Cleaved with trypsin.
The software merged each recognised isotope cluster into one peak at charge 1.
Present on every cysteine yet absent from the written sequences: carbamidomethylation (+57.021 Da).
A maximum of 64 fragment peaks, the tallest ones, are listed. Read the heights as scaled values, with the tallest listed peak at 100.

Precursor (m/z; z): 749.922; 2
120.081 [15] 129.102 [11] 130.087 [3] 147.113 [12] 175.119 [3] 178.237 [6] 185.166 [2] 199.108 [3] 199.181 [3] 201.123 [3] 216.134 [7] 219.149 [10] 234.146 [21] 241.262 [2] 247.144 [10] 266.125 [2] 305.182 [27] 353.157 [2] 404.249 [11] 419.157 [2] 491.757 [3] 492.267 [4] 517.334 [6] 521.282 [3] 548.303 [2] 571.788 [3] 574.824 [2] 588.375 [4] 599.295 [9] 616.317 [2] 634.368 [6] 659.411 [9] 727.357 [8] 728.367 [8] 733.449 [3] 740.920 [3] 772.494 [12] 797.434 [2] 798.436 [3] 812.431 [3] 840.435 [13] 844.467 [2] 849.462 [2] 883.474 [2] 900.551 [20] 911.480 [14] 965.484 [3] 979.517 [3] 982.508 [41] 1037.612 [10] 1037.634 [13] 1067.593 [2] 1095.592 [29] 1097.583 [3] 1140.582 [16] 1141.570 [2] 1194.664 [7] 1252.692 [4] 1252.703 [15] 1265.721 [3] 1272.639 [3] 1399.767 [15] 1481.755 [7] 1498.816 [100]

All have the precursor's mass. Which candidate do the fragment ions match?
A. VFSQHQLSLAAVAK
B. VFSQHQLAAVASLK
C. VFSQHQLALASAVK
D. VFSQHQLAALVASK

D

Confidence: 0.99
Peaks accounted for: 982.508: b9, 1095.592: b10, 305.182: y3, 234.146: y2, 900.551: y9, 120.081: immonium F, 1399.767: y13, 1252.703: y12, 911.480: b8, 840.435: b7, 772.494: y8, 147.113: y1, 404.249: y4, 129.102: y1-H2O, 219.149: a2, 1037.612: y10, 247.144: b2, 659.411: y7, 599.295: b5, 727.357: b6, 216.134: y2-H2O, 1194.664: b11, 517.334: y5, 588.375: y6, 491.757: b9²⁺, 965.484: b9-NH3, 740.920: p-H2O²⁺, 130.087: y1-NH3, 883.474: a8, 266.125: int. QH, 548.303: b10²⁺, 574.824: y11-NH3²⁺, 353.157: int. SQH